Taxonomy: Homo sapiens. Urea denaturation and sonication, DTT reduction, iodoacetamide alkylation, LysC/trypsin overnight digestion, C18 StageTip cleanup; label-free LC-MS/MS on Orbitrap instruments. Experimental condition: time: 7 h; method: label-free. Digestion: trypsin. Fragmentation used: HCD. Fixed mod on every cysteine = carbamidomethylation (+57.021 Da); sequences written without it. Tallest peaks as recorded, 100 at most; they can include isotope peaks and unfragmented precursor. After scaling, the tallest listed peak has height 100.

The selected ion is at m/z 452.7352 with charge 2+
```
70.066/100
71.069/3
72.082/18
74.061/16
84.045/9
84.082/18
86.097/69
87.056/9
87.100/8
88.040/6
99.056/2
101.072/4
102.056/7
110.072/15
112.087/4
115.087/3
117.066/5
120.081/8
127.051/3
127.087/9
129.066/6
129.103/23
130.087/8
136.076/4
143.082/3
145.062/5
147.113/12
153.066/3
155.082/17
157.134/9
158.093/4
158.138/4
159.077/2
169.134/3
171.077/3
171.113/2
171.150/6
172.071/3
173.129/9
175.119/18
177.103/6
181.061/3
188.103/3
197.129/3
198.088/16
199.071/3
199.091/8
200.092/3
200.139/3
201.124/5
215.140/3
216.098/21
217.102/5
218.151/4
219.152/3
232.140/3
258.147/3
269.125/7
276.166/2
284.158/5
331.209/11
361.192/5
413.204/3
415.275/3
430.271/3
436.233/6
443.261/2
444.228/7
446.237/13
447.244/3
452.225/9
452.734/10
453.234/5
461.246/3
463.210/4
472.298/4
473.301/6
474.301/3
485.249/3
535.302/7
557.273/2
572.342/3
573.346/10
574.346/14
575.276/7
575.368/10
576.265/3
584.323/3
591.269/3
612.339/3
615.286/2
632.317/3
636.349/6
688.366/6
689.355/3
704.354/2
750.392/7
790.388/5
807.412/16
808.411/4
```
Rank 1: PGNTVNFR (99%)
Mods: none
Intensity explained: 36%
Cleavages seen: 6 of 7
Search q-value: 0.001
Source protein: Eukaryotic translation initiation factor 4 gamma 3 (EIF4G3, O43432)
Taxon: Homo sapiens
Neutral mass: 903.456 Da
Residues whose order the peaks leave open: N6-F7
Fragment assignments: 70.066 P immonium, 71.069 P immonium iso1, 72.082 V immonium, 74.061 T immonium, 87.056 N immonium, 112.087 R-NH3 immonium, 120.081 F immonium, 127.087 a2, 155.082 b2, 158.093 y1-NH3, 175.119 y1, 269.125 b3, 436.233 y3, 444.228 parent-NH3++, 452.734 parent++, 453.234 parent++ iso1, 535.302 y4, 636.349 y5, 750.392 y6, 790.388 y7-NH3, 807.412 y7, 808.411 y7 iso1